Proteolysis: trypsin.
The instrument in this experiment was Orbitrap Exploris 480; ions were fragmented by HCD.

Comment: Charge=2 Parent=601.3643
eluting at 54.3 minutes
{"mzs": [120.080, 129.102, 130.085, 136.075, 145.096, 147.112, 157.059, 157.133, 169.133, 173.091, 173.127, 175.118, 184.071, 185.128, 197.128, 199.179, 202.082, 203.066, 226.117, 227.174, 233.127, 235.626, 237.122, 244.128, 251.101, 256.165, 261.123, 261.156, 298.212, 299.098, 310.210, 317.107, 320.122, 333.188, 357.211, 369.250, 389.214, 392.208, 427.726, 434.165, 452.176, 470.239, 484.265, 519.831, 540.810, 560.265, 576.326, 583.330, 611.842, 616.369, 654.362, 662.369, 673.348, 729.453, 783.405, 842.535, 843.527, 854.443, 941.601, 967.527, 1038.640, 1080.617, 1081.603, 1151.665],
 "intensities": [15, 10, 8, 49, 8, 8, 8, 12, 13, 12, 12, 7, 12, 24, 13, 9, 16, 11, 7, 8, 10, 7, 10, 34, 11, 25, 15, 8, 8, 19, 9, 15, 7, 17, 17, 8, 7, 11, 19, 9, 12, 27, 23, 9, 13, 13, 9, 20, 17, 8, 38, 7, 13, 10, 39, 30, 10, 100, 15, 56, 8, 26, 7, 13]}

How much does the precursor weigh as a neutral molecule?
The calculation (m/z − 1.00728) × 2 returns 1200.714 Da.

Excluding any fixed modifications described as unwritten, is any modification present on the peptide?
No, none.

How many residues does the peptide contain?
Length: 10 residues.

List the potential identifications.
YPVLILELNK 99%

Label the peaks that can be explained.
y1-H2O+ = 129.102 | y1-NH3+ = 130.085 | immonium Y = 136.075 | y1+ = 147.112 | a2+ = 233.127 | y2-NH3+ = 244.128 | b2+ = 261.123 | y2+ = 261.156 | PVL internal = 310.210 | y3-NH3+ = 357.211 | y9++ = 519.831 | y5+ = 616.369 | y6+ = 729.453 | y7+ = 842.535 | y8+ = 941.601 | y9+ = 1038.640

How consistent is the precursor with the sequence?
The theoretical value, m/z 601.3632, yields a relative error of +1.9 ppm.